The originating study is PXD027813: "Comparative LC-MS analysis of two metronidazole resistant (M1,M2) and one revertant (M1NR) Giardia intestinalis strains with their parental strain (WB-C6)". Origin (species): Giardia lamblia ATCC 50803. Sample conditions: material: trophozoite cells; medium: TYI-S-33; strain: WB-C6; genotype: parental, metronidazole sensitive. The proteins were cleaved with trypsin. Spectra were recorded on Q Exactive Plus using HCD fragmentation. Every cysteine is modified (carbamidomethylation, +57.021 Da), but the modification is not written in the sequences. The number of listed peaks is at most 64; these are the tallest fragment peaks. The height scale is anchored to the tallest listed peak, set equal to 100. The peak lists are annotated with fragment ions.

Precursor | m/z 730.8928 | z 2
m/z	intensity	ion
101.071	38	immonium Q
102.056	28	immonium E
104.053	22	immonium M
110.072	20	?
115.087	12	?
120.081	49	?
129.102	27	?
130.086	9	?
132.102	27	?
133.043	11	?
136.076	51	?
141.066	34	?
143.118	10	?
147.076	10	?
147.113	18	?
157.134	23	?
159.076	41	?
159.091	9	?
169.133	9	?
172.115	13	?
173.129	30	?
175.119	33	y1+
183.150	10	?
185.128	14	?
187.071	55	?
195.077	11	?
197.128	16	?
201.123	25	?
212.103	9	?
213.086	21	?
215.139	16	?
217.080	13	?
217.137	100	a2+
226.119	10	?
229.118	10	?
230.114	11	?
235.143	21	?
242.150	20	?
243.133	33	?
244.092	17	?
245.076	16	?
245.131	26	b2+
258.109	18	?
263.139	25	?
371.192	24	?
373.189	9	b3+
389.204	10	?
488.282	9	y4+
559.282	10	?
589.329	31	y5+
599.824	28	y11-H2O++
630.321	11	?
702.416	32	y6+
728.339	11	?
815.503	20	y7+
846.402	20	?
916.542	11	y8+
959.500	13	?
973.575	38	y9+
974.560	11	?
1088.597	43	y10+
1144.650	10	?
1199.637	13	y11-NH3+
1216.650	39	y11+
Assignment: MIQDGTLLTALER (0.99)
Error: +0.4 ppm
Matched intensity: 37%
Bonds covered: 9 of 12
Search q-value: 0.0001
Taxon: Giardia intestinalis
Observed mass: 1459.771 Da
Residues the ladder does not order: M1-I2, A10-E12